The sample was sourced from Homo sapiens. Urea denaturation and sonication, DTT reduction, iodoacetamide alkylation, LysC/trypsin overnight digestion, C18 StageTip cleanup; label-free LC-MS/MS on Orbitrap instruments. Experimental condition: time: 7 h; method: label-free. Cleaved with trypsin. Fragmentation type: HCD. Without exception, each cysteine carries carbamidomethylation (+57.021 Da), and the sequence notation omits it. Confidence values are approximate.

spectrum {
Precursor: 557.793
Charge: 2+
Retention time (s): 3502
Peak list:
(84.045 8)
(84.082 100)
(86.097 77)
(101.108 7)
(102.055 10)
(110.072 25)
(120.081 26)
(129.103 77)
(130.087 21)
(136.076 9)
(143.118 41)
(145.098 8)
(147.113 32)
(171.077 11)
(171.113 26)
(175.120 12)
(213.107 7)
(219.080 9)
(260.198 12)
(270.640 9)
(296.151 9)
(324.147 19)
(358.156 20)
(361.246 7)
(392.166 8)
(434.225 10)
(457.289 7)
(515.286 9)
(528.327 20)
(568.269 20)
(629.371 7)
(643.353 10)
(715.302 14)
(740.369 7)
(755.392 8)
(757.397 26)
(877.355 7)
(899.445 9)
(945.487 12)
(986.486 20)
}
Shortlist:
1. KSDFEFTLK | almost certain
Calculated monoisotopic mass: 1113.5706 Da; Intensity explained: 52%; Cleavages seen: 5 of 8; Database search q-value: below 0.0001; Observed mass: 1113.571 Da; Order not shown by the fragments: D3-F6
Fragment ions: 84.045 (Imm-E-H2O); 84.082 (Imm-K-NH3); 86.097 (Imm-L/I); 101.108 (a1); 102.055 (Imm-E); 120.081 (Imm-F); 129.103 (y1-H2O); 130.087 (y1-NH3); 147.113 (y1); 260.198 (y2); 361.246 (y3); 899.445 (y7); 986.486 (y8)
Probable co-eluting peptide: HWPFM[+15.9949]VVNDAGRPK, charge 3, m/z 557.28; its peaks: 324.147 (b2); 457.289 (y4); 528.327 (y5); 568.269 (b4); 643.353 (y6); 715.302 (b5); 757.397 (y7)